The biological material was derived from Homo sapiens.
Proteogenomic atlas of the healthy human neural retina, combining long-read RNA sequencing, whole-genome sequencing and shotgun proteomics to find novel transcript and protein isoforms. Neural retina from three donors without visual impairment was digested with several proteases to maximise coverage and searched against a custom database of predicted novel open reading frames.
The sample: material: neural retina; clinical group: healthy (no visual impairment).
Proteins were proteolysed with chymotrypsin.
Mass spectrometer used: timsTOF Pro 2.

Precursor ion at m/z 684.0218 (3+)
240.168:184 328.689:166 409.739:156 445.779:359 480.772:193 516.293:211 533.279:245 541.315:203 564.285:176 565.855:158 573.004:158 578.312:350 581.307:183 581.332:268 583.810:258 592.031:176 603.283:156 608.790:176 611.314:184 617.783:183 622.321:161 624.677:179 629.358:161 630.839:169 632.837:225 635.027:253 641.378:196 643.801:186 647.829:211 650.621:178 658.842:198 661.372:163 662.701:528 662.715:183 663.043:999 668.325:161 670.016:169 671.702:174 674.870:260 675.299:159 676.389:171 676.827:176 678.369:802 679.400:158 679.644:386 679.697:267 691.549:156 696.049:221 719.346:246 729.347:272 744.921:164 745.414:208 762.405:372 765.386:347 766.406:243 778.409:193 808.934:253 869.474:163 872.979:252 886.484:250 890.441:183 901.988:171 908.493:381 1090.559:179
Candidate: SM[+15.9949]AKEGVVAAAEKTKQGVTE
Reliability: leaning, 75%
Annotated peaks: 661.372: y(6); 762.405: y(7); 1090.559: y(10); 581.307: y(11)++; 808.934: y(16)++; 872.979: y(17)++; 908.493: y(18)++; 719.346: b(7); 662.701: p-CH4SO+++; 678.369: p-NH3+++; 663.043: p-CH4SO+++ M+1